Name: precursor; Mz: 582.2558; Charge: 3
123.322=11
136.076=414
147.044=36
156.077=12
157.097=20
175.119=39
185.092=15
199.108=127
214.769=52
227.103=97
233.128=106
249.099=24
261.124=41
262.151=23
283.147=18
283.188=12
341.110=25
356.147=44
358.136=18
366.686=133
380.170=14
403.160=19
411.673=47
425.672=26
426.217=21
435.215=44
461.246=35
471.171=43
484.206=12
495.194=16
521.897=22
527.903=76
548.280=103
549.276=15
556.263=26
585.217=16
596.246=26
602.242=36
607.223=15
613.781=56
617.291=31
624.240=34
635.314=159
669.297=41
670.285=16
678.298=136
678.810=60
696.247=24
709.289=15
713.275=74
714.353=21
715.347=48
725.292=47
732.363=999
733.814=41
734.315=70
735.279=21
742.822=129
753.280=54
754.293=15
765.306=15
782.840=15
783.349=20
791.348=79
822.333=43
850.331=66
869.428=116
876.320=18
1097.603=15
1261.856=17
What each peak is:
| m/z | ion |
|---|---|
| 175.119 | y1 |
| 262.151 | y2 |
| 461.246 | y4 |
| 548.280 | y5 |
| 635.314 | y6 |
| 732.363 | y7 |
| 366.686 | y7++ |
| 869.428 | y8 |
| 435.215 | y8++ |
| 556.263 | y10++ |
| 613.781 | y11++ |
| 678.298 | y12++ |
| 742.822 | y13++ |
| 791.348 | y14++ |
| 527.903 | y14+++ |
| 261.124 | b2 |
| 714.353 | y7-H2O |
| 669.297 | y12-H2O++ |
| 733.814 | y13-H2O++ |
| 734.315 | y13-NH3++ |
| 782.840 | y14-NH3++ |
| 233.128 | a2 |
| 157.097 | PS-CO internal |
| 185.092 | PS internal |
| 199.108 | PE-CO internal |
| 227.103 | PE internal |
| 356.147 | PEE internal |
| 358.136 | DNQ internal |
| 380.170 | NQH internal |
| 471.171 | PEED internal |
| 495.194 | DNQH internal |
| 585.217 | PEEDN internal |
| 713.275 | PEEDNQ internal |
| 136.076 | imm. Y |
| 783.349 | y14-NH3++ isotope |
Peptide: YPEEDNQHPSSAQSR, 99%
Formula: C71H105N23O29
Calculated monoisotopic mass: 1743.7449 Da
Precursor mass error: +0.4 ppm
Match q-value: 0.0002
Measured neutral mass: 1743.746 Da
Order not fixed by the main ion series: N6-Q7, A12-Q13

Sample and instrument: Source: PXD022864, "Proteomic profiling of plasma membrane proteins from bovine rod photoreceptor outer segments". Organisms in this study: Bos taurus and Mus musculus. Sample conditions: material: retina serial section; section number: 1. Proteolysis was carried out with trypsin. Instrument: Q Exactive HF (fragmentation by HCD).